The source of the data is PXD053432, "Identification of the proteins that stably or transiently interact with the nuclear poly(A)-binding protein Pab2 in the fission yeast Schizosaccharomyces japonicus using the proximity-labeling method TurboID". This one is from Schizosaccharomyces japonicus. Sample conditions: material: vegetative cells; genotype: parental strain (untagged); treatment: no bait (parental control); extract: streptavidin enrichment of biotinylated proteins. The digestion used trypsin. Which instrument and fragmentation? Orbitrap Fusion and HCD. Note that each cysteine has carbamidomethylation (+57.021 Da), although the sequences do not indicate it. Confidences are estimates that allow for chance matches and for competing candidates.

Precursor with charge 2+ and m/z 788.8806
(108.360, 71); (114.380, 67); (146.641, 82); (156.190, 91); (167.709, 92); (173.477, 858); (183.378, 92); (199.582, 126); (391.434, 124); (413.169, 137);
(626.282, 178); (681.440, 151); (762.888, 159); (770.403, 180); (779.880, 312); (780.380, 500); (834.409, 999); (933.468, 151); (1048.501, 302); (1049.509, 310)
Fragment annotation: 834.409 -> y7, 933.468 -> y8 +V, 1048.501 -> y9 +D, 770.403 -> y7-CH4SO, 413.169 -> b4-NH3, 626.282 -> b6-H2O, 779.880 -> parent-H2O++, 780.380 -> parent-NH3++, 1049.509 -> y9 iso1
Putative IDs: {"QEATVDVPSQEM(ox)VK": "about even, 60%"}
Observed mass: 1575.747 Da